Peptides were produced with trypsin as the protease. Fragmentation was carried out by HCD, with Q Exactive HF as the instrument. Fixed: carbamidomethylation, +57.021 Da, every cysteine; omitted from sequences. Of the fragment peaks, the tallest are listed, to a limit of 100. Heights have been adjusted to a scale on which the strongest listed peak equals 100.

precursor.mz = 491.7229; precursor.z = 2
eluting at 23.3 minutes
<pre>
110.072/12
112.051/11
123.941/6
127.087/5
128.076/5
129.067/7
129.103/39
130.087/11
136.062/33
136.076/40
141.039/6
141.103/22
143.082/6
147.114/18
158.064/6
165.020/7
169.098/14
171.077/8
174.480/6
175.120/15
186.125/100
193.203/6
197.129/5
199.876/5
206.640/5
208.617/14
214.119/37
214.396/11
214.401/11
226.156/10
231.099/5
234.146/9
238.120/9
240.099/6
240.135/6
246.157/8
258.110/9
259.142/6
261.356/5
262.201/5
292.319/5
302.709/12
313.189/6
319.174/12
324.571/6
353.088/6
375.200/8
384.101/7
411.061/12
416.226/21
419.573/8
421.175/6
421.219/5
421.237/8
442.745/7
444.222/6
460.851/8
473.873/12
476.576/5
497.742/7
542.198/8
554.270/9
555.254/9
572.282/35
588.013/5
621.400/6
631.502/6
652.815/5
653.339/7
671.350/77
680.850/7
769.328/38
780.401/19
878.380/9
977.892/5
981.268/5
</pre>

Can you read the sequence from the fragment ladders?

The precursor is at m/z 491.7229, its charge is 2+, and its neutral mass is 981.431 Da.

y ladder as read from the C-terminus, with water plus a proton (19.018) as the base:
y1 175.120: +156.102 = R
y2 246.157: +71.037 = A
y3 375.200: +129.043 = E
y4 542.198: +166.998 = S(+79.97)
y6 769.328: +227.130 = possibly A + R, or L/I + N, or Q + V
Last y ion to MH+: 213.11 = possibly G + R, or N + V

In the b series, reading runs from the N-terminus and begins at a proton (1.007):
b2 214.119: +213.112 = possibly G + R, or N + V
b3 313.189: +99.070 = V

The complement of y 542.198 lies 128.06 from b 313.189: Q

That gives [213.112]VQS[Phospho]EAR; these steps do not settle the rest.

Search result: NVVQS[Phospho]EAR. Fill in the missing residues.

- NV: calculated 213.111, observed 213.112
Total: 981.428 Da calculated, 981.431 Da from the precursor.

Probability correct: 99%
Fragment annotation:
175.120  y1
186.125  a2
214.119  b2
246.157  y2
313.189  b3
375.200  y3
444.222  y4-H3PO4
542.198  y4
572.282  y5-H3PO4
671.350  y6-H3PO4
769.328  y6